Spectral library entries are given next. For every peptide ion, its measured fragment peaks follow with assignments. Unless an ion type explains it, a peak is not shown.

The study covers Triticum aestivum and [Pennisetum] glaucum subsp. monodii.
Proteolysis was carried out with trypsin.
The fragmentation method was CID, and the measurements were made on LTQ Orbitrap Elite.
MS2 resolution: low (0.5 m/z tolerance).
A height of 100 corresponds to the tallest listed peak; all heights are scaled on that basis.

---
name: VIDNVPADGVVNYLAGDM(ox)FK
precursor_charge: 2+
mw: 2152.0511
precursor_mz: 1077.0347
mz: [1612.8,1596.9,1595.9,1516.8,1515.8,1469.9,1444.8,1330.8,1329.7,1272.7,1174.6,1173.6,980.7,960.5,856.5,807.5,797.5,684.5,620.4,613.5,542.5,541.4,524.2,442.3,441.2,425.3]
intensity: [100,6,6,7,6,12,6,15,22,6,17,29,6,23,8,26,11,14,10,13,8,30,12,15,6,6]
ion: ["y15","y15-NH3 isotope","y15-NH3","y14 isotope","y14","b14","y13","y12 isotope","y12","y11","y10 isotope","y10","b10","y8","y16^2+","b8-NH3","y7","y6","b6-H2O","y5","b5 isotope","b5","b5-NH3","b4","y3","b4-NH3"]
Confidence in the match: 0.99

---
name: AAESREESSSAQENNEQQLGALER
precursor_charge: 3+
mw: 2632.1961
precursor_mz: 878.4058
mz: [1271.7,1234.6,1233.5,1165.7,1087.5,1043.5,1034.4,988.6,947.5,915.5,914.5,851.3,786.4,659.4,658.4,546.3,545.3,417.4]
intensity: [27,22,31,19,21,26,31,61,30,69,35,22,35,26,84,33,100,52]
ion: ["y11","b12 isotope","b12","b22^2+","b11-H2O","y9","b10","b18^2+","b9","b17-H2O^2+","y8","b16-H2O^2+","y7","y6 isotope","y6","y5 isotope","y5","y3"]
Confidence in the match: 0.99

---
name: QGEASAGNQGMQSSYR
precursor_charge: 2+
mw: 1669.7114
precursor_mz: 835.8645
mz: [1356.6,1286.4,1285.5,1268.5,1198.4,1128.6,1127.4,1070.6,1014.3,956.4,771.4,643.5,640.3,512.2]
intensity: [31,29,71,26,100,67,100,58,40,42,88,25,68,55]
ion: ["y13","y12 isotope","y12","y12-NH3","y11","y10 isotope","y10","y9","b11-NH3","y8","y6","y12^2+","y5","y4"]
Confidence in the match: 0.99

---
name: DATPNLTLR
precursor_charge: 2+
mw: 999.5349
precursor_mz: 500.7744
mz: [815.6,814.5,714.5,713.4,617.3,616.4,612.3,599.4,407.8,398.8,390.3,389.3,357.2,288.0,260.1,186.9,175.0,159.0]
intensity: [2,7,13,79,2,16,4,2,40,100,2,14,45,21,3,6,4,3]
ion: ["y7 isotope","y7","y6 isotope","y6","y5 isotope","y5","b6","y5-NH3","y7^2+","y7-H2O^2+","y3 isotope","y3","y6^2+","b3","a3","b2","y1","a2"]
Confidence in the match: 0.99